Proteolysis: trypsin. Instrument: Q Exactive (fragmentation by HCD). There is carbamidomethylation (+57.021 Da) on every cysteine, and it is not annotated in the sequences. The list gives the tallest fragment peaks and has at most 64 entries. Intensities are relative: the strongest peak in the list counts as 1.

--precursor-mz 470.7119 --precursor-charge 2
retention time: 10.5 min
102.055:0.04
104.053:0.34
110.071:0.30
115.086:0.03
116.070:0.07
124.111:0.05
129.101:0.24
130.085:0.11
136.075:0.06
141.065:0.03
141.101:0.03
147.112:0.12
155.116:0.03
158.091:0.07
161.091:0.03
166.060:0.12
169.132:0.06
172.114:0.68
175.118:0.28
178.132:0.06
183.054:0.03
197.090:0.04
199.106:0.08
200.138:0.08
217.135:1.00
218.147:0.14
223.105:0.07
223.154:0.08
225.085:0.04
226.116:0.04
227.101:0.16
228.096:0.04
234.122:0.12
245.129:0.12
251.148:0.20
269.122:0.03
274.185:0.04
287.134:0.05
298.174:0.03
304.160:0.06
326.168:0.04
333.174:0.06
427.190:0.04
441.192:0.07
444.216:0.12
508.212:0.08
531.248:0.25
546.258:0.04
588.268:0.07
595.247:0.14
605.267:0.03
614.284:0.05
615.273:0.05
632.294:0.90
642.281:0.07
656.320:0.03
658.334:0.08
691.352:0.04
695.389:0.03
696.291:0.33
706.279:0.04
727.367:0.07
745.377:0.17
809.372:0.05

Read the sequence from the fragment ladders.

With a charge of 2+, the precursor at m/z 470.7119 amounts to 939.409 Da as a neutral molecule.

y-ion ladder, read starting at the C-terminus, from H2O plus a proton (19.018):
y1 175.118: +156.100 = R
y2 304.160: +129.042 = E
y4 508.212: +204.052 = possibly G + M(+15.99)
y5 595.247: +87.035 = S
y6 696.291: +101.044 = T
y7 809.372: +113.081 = L/I
From the end of the y ladder to the whole peptide (MH+): 131.04 = M

So far the sequence reads MLTS<204.052>ER, with masses in place of the unread parts. L = Leu or Ile.

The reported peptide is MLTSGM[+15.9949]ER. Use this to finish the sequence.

204.052 Da is GM[+15.9949], whose residues add up to 204.057.
The whole peptide comes to 939.415 Da, against 939.409 measured.

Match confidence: 99%
Assigned peaks: 175.118 (y1+ +R); 304.160 (y2+ +E); 508.212 (y4+ +GM[+15.9949]); 595.247 (y5+ +S); 696.291 (y6+ +T); 809.372 (y7+ +L); 245.129 (b2+ +ML); 158.091 (y1-NH3+); 287.134 (y2-NH3+); 444.216 (y4-CH4SO+); 531.248 (y5-CH4SO+); 632.294 (y6-CH4SO+); 745.377 (y7-CH4SO+); 217.135 (a2+); 102.055 (Imm-E); 104.053 (Imm-M)